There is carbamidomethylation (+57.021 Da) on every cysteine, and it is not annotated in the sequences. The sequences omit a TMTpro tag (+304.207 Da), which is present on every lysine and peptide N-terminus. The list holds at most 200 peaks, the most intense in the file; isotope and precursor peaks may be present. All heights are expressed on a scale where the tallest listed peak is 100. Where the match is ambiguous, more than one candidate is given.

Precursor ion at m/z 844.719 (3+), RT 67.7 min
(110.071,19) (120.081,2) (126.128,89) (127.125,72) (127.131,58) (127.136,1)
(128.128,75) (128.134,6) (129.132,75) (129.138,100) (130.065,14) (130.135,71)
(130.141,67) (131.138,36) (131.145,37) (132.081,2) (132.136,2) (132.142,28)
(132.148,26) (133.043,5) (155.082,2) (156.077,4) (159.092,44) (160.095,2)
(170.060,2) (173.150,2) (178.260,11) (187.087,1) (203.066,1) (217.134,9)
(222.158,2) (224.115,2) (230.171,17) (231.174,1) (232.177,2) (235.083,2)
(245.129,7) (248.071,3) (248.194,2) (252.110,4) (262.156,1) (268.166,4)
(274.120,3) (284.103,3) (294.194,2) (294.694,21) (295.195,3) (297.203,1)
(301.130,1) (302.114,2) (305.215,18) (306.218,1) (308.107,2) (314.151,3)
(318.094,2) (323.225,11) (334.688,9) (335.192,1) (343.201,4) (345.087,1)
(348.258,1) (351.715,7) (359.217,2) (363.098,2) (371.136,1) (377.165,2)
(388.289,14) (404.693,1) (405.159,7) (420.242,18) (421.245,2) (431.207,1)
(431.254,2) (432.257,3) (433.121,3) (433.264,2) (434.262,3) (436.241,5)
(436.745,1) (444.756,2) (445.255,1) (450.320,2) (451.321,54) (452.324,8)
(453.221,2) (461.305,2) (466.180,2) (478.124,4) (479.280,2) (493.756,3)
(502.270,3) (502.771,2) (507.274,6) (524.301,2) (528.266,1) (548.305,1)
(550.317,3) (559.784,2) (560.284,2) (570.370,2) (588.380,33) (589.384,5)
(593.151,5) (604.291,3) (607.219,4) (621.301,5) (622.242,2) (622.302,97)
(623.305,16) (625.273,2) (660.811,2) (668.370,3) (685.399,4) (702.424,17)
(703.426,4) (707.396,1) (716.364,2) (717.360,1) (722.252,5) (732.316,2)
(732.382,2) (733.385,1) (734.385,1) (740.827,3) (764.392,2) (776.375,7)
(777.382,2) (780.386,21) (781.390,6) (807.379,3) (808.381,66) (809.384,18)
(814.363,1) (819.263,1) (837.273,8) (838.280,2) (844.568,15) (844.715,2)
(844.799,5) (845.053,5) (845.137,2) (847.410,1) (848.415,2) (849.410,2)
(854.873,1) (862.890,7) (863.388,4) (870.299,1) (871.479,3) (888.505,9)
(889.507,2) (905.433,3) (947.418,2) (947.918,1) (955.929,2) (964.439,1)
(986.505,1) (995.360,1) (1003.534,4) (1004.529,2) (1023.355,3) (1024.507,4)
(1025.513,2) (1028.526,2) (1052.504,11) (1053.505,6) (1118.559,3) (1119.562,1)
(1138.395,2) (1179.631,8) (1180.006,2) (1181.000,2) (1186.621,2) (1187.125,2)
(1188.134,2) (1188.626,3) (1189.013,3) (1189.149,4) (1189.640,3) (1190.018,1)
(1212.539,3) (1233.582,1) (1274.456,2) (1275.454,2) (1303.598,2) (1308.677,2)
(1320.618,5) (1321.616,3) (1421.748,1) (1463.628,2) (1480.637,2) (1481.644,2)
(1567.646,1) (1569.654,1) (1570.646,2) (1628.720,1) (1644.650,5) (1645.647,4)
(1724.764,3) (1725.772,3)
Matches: {"DSDWPFCSDDDWNHK": "confident, 99%"}
Modified residues: only the fixed ones
Chemical formula: C99[13C]14H156N24[15N]4O36S
Calculated mass: 2531.1309 Da
Explained intensity: 83%
Bond coverage: 14 of 14
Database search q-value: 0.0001
Taxon: Mus musculus
Stretches of unproven order: none
Assignments:
- immonium H, 110.071
- immonium F, 120.081
- reporter ion, 126.128
- reporter ion, 127.125
- reporter ion, 127.131
- reporter ion, 127.136
- reporter ion, 128.128
- reporter ion, 128.134
- reporter ion, 129.132
- reporter ion, 129.138
- reporter ion, 130.135
- reporter ion, 130.141
- reporter ion, 131.138
- reporter ion, 131.145
- reporter ion, 132.136
- reporter ion, 132.142
- reporter ion, 132.148
- immonium C(cam), 133.043
- immonium W, 159.092
- immonium W isotope, 160.095
- int SD, 203.066
- int PF-CO, 217.134
- int NH-CO, 224.115
- int PF, 245.129
- int CS, 248.071
- int NH, 252.110
- int DW-CO, 274.120
- y2++, 294.694
- y2++ isotope, 295.195
- int WN, 301.130
- int DW, 302.114
- whole tag, 305.215
- whole tag isotope, 306.218
- int FC, 308.107
- int SDD, 318.094
- y3-NH3++, 343.201
- int CSD-H2O, 345.087
- y3++, 351.715
- int CSD, 363.098
- int PFC, 405.159
- b1+, 420.242
- b1+ isotope, 421.245
- int WPF, 431.207
- int SDDD, 433.121
- y4-NH3++, 436.241
- y4-NH3++ isotope, 436.745
- y4++, 444.756
- y4++ isotope, 445.255
- y1+, 451.321
- y1+ isotope, 452.324
- int CSDD, 478.124
- a2+, 479.280
- y5-NH3++, 493.756
- y5++, 502.270
- y5++ isotope, 502.771
- b2+, 507.274
- y6++, 559.784
- y6++ isotope, 560.284
- y2-H2O+, 570.370
- y2+, 588.380
- y2+ isotope, 589.384
- b3-H2O+, 604.291
- int PFCSD, 607.219
- b3+, 622.302
- b3+ isotope, 623.305
- y8++, 660.811
- y3-NH3+, 685.399
- y3+, 702.424
- y3+ isotope, 703.426
- int PFCSDD, 722.252
- y9-NH3++, 732.316
- y9++, 740.827
- a4+, 780.386
- a4+ isotope, 781.390
- b4+, 808.381
- b4+ isotope, 809.384
- y10++, 814.363
- precursor+++, 844.715
- y11++, 862.890
- y11++ isotope, 863.388
- y4-NH3+, 871.479
- y4+, 888.505
- y4+ isotope, 889.507
- b5+, 905.433
- y12-NH3++, 947.418
- y12-NH3++ isotope, 947.918
- y12++, 955.929
- y5-NH3+, 986.505
- y5+, 1003.534
- a6+, 1024.507
- a6+ isotope, 1025.513
- b6+, 1052.504
- b6+ isotope, 1053.505
- y6+, 1118.559
- y6+ isotope, 1119.562
- b7+, 1212.539
- y7+, 1233.582
- y8-NH3+, 1303.598
- y8+, 1320.618
- y8+ isotope, 1321.616
- y9-NH3+, 1463.628
- y9+, 1480.637
- y9+ isotope, 1481.644
- b11+, 1644.650
- b11+ isotope, 1645.647
- y11+, 1724.764
- y11+ isotope, 1725.772

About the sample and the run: Sample from Mus musculus. Experimental condition: material: heart. enzyme=trypsin. Data were collected with HCD fragmentation on Orbitrap Fusion Lumos.